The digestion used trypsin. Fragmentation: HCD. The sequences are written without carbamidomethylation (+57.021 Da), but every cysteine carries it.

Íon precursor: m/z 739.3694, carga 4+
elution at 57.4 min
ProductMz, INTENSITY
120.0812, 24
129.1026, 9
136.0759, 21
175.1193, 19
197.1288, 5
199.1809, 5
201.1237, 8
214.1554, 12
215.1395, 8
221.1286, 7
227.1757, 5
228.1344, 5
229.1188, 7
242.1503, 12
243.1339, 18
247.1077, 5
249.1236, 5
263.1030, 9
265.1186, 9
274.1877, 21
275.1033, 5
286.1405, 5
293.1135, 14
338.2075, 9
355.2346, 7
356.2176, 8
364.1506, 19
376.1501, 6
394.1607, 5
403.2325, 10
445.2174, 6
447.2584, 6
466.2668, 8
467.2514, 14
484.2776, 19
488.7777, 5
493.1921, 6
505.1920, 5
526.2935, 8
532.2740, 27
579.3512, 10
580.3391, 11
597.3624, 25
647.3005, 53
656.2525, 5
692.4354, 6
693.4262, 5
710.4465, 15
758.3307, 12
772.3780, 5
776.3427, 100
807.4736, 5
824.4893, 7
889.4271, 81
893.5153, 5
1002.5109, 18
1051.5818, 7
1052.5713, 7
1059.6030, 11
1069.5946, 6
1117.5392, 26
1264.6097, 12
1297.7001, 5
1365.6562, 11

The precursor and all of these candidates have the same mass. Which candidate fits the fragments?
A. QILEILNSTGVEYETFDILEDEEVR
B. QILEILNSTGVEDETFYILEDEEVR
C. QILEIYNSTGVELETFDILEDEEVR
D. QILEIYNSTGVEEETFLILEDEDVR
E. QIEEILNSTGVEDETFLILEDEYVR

QILEILNSTGVEYETFDILEDEEVR, option A.

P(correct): 0.99
Identified fragments: y1 = 175.1193 | y2 = 274.1877 | y3 = 403.2325 | y4 = 532.2740 | y5 = 647.3005 | y6 = 776.3427 | y7 = 889.4271 | y7(2+) = 445.2174 | y8 = 1002.5109 | y9 = 1117.5392 | y10 = 1264.6097 | y11 = 1365.6562 | b2 = 242.1503 | b3 = 355.2346 | b4 = 484.2776 | b5 = 597.3624 | b6 = 710.4465 | b7 = 824.4893 | b10 = 1069.5946 | b12 = 1297.7001 | y6-H2O = 758.3307 | b3-NH3 = 338.2075 | b4-H2O = 466.2668 | b4-NH3 = 467.2514 | b5-H2O = 579.3512 | b5-NH3 = 580.3391 | b6-H2O = 692.4354 | b6-NH3 = 693.4262 | b8-H2O = 893.5153 | b10-H2O = 1051.5818 | b10-NH3 = 1052.5713 | a2 = 214.1554 | int(IL-CO) = 199.1809 | int(VE-CO) = 201.1237 | int(LE-CO) = 215.1395 | int(TF-CO) = 221.1286 | int(IL) = 227.1757 | int(LN) = 228.1344 | int(VE) = 229.1188 | int(LE) = 243.1339 | int(TF) = 249.1236 | int(FD) = 263.1030 | int(EY-CO) = 265.1186 | int(EY-H2O) = 275.1033 | int(GVE) = 286.1405 | int(EY) = 293.1135 | int(ILE) = 356.2176 | int(TFD) = 364.1506 | int(YET-H2O) = 376.1501 | int(YET) = 394.1607 | int(ETFD) = 493.1921 | F immonium = 120.0812 | Y immonium = 136.0759